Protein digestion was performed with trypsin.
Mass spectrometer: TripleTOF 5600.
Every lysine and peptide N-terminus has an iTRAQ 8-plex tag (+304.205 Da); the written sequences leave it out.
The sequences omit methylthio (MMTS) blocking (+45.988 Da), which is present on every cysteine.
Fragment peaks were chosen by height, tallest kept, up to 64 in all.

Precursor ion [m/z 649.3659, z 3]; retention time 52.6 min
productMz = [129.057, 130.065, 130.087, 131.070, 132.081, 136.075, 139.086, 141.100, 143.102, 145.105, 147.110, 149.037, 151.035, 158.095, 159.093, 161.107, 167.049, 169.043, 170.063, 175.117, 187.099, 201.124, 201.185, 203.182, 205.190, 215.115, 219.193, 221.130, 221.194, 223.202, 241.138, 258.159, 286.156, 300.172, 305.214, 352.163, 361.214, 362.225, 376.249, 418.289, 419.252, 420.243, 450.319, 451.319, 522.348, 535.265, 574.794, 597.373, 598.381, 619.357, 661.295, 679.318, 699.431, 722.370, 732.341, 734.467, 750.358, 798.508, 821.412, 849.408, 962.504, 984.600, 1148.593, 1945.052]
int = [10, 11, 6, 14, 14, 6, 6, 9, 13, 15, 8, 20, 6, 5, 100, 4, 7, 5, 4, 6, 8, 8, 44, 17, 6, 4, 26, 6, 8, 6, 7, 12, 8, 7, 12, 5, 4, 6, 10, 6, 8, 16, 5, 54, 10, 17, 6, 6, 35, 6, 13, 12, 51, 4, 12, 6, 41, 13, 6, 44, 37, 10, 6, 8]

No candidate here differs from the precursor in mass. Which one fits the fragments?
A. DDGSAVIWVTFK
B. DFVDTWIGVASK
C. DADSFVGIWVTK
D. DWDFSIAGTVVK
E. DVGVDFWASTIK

Option A. Matching b and y ions: 11 for A, 2 for B, 3 for C, 2 for D and 2 for E.

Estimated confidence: 99%
Fragment ions: 159.093 -> W immonium | 201.124 -> int VT | 258.159 -> int WV-CO | 286.156 -> int WV | 300.172 -> int IW | 305.214 -> cleaved tag | 420.243 -> b1 | 451.319 -> y1 | 535.265 -> b2 | 598.381 -> y2 | 679.318 -> b4 | 699.431 -> y3 | 732.341 -> b5-H2O | 750.358 -> b5 | 798.508 -> y4 | 962.504 -> b7 | 984.600 -> y5 | 1148.593 -> b8